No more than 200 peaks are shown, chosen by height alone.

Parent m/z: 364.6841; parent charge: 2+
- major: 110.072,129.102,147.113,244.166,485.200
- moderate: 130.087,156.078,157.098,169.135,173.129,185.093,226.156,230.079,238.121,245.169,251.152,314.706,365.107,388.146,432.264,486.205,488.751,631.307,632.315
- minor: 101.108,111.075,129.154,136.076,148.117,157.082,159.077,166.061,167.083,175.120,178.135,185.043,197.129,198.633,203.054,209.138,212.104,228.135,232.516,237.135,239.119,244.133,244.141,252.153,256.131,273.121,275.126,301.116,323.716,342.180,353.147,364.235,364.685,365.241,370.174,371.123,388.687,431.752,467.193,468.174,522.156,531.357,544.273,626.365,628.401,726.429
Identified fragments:
147.11: y(1)
244.17: y(2)
544.27: y(5)
631.31: y(6)
185.09: b(2)
256.13: b(3)
370.17: b(4)
485.20: b(5)
129.10: y(1)-H2O
130.09: y(1)-NH3
226.16: y(2)-H2O
167.08: b(2)-H2O
238.12: b(3)-H2O
353.15: b(4)-NH3
467.19: b(5)-H2O
468.17: b(5)-NH3
157.10: a(2)
228.14: a(3)
342.18: a(4)
364.69: prec^2+
159.08: internal-SA
230.08: internal-ND
273.12: internal-SAN
301.12: internal-AND
388.15: internal-SAND
101.11: imm. K
148.12: y(1) M+1
245.17: y(2) M+1
486.21: b(5) M+1
632.32: y(6) M+1
Proposed sequence: PSANDPK
P(correct): 99%
Elemental formula: C30H49N9O12 | Source protein: Large ribosomal subunit protein mL50 (MRPL13, Q02204) | Species: Saccharomyces cerevisiae | Termini: one end was not made by the enzyme | Residues whose order the peaks leave open: none

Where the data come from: Organism of origin: Saccharomyces cerevisiae. Digestion protease: trypsin. Fragmentation mode: HCD.